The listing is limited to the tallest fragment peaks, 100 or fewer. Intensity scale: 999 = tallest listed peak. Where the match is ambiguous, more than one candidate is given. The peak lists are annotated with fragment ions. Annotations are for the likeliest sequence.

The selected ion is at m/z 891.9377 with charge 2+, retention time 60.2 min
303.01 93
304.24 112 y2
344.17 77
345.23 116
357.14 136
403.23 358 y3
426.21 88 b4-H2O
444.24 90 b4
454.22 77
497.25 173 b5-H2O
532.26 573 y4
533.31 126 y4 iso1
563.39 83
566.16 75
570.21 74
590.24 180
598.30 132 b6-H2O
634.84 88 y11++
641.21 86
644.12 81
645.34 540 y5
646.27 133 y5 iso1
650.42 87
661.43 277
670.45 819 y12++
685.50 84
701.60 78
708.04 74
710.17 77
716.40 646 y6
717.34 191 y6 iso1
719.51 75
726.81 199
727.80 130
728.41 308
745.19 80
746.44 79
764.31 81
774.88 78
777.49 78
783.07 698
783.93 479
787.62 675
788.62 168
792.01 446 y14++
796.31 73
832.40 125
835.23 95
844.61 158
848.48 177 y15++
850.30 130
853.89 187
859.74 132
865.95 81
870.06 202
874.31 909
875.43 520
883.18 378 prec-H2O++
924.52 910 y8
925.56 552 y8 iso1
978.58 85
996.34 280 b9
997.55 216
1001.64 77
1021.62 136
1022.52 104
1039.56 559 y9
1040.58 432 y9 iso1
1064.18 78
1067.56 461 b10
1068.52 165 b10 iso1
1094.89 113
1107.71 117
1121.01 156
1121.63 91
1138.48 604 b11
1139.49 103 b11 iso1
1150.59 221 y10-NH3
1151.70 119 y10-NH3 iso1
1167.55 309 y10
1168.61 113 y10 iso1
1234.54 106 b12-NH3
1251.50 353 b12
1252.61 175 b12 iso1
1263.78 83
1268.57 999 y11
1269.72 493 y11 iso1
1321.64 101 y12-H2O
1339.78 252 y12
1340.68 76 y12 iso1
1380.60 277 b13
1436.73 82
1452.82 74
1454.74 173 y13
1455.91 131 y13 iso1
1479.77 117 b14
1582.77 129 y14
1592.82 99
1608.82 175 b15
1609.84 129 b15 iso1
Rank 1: SIQDATQDHAALEVER, very strong, 99%
PTMs: none
Chemical formula: C73H119N23O29
Precursor error: +3.6 ppm
Observed mass: 1781.861 Da
Order taken from the database: none

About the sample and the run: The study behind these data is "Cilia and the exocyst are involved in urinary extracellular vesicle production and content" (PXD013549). The specimen is from Canis lupus familiaris. Sample conditions: strain: MDCK; material: extracellular vesicles from conditioned medium; medium: MEM with 5% exosome-depleted FBS; extract: ultracentrifugation pellet, tryptic digest. Protease for the digest: trypsin. The instrument used was LTQ Orbitrap Elite. The fragment scans are low resolution (about ±0.5 m/z).